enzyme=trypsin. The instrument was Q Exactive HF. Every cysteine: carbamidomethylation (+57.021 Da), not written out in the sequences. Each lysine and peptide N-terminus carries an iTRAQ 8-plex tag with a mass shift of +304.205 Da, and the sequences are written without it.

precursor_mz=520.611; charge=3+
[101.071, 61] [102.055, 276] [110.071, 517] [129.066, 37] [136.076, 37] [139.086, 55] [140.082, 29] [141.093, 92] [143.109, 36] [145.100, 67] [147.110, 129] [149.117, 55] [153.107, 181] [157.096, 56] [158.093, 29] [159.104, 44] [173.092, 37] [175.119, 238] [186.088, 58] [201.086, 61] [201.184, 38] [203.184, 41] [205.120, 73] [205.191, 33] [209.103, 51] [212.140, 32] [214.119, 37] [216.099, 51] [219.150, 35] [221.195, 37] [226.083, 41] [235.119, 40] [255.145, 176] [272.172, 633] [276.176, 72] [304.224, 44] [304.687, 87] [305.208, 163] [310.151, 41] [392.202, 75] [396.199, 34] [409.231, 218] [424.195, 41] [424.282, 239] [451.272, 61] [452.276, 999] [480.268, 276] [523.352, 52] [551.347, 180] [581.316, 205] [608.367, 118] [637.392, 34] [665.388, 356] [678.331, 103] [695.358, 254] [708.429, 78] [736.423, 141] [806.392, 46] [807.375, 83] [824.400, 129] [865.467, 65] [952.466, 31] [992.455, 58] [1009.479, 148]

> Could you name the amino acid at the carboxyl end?
R, arginine.

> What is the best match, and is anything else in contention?
FVGGAENTAHPR
Chance of being right: 99%

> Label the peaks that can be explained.
175.119 y1; 272.172 y2; 409.231 y3; 205.120 y3^2; 480.268 y4; 581.316 y5; 695.358 y6; 824.400 y7; 952.466 y9; 1009.479 y10; 452.276 b1; 551.347 b2; 608.367 b3; 665.388 b4; 736.423 b5; 865.467 b6; 158.093 y1-NH3; 255.145 y2-NH3; 392.202 y3-NH3; 678.331 y6-NH3; 806.392 y7-H2O; 807.375 y7-NH3; 992.455 y10-NH3; 424.282 a1; 523.352 a2; 708.429 a5; 101.071 GA-CO internal; 129.066 GA internal; 157.096 VG internal; 173.092 TA internal; 186.088 GGA internal; 201.086 AE internal; 209.103 AH internal; 214.119 VGG internal; 216.099 NT internal; 235.119 HP internal; 310.151 TAH internal; 424.195 NTAH internal; 102.055 imm E; 110.071 imm H

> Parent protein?
Insulin-like growth factor-binding protein 5 (A0A8C2QWQ3), residues 209 to 220 (not unique: other genes encoding it, 3).

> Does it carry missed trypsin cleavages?
Zero.